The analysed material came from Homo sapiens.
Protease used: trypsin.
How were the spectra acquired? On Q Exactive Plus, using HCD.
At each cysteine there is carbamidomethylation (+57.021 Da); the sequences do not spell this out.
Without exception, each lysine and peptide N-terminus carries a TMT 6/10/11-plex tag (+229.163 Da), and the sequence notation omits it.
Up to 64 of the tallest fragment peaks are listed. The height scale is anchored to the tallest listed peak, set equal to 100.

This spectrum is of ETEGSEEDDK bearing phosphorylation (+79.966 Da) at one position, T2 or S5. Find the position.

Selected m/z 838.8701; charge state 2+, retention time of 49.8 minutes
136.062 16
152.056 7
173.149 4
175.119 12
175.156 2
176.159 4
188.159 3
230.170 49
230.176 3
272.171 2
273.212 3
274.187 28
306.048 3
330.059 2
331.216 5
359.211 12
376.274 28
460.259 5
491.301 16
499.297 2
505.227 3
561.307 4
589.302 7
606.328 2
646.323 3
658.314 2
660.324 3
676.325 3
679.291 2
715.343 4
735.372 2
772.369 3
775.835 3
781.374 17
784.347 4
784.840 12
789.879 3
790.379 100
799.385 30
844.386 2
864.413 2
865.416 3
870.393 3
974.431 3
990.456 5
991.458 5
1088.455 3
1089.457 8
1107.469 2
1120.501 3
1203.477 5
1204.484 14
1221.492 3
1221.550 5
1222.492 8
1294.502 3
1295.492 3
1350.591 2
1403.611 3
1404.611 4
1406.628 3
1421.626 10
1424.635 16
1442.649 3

Modified at S5: ETEGS[+79.9663]EEDDK. The modification must be on S5, not on T2, to fit b2 at 460.259 and b4 at 646.323.

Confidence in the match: confident, 99%
Matched peaks: y1 +K (376.27), y2 +D (491.30), y3 +D (606.33), y4 +E (735.37), y5 +E (864.41), b1 +E (359.21), b2 +T (460.26), b3 +E (589.30), b4 +G (646.32), y7-H3PO4 (990.46), b5-H3PO4 (715.34), b6-H3PO4 (844.39), b9-H3PO4 (1203.48), a1 (331.22), a3 (561.31), prec-H3PO4^2 (789.88), intact tag (230.17), y7-H3PO4 13C (991.46)